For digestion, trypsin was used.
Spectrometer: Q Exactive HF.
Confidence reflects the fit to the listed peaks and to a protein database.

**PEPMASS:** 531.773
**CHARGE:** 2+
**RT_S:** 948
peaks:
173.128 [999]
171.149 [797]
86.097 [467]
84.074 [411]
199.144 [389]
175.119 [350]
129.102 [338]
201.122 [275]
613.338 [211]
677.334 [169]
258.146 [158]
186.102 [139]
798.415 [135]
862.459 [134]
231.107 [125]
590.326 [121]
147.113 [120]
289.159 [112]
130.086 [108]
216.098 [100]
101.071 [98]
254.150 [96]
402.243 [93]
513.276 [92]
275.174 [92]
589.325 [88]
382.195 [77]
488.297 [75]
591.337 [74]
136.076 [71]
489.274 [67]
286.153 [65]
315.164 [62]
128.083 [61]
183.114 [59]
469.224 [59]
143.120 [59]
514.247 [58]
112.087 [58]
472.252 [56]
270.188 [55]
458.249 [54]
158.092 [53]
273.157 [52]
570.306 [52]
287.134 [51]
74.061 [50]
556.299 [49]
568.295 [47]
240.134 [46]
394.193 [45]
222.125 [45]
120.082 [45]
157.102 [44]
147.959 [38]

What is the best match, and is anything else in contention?
SLGQGAM[Oxidation]INR (0.99)

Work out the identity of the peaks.
173.128  a2
86.097  L/I immonium
175.119  y1
201.122  b2
613.338  y6-CH4SO
677.334  y6
258.146  b3
798.415  y8-CH4SO
289.159  y2
101.071  Q immonium
402.243  y3
183.114  b2-H2O
112.087  R-NH3 immonium
158.092  y1-NH3
240.134  b3-H2O

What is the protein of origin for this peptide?
DNA polymerase III PolC-type (polC, Q04MH6, Streptococcus pneumoniae), residues 758 to 767.